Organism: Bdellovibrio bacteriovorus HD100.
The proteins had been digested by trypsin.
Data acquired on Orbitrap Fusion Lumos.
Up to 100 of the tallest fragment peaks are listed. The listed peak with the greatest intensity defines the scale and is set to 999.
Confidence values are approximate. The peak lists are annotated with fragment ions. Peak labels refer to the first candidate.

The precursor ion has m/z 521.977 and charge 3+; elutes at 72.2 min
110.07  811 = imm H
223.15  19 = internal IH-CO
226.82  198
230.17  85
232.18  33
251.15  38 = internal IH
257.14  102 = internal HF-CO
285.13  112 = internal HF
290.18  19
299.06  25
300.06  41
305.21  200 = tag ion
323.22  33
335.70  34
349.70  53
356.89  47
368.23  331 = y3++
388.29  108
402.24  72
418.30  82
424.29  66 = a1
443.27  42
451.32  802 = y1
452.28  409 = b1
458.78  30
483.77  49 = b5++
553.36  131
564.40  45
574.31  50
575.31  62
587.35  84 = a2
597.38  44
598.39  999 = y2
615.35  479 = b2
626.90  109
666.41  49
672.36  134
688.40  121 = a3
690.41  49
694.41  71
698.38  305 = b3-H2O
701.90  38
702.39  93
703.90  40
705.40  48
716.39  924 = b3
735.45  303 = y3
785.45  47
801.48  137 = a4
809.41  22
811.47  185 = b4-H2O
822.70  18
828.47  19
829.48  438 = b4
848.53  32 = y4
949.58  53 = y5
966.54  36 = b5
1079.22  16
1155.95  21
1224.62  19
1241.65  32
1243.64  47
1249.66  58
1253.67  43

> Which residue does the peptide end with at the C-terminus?
Lysine (K).

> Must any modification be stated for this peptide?
Yes, it is modified: a TMTpro tag on the N-terminus and a TMTpro tag on K7.

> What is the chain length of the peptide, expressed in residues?
Length: 7 residues.

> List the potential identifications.
[+304.2071]-FYTIHFK[+304.2071]
Match confidence: secure

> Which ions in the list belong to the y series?
y1, y2, y3, y4 and y5.

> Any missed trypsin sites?
No missed sites.

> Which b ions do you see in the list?
b1, b2, b3, b4 and b5.

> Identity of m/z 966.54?
The m/z 966.54 peak is b5, meaning the first 5 residues (FYTIH), charge 1+.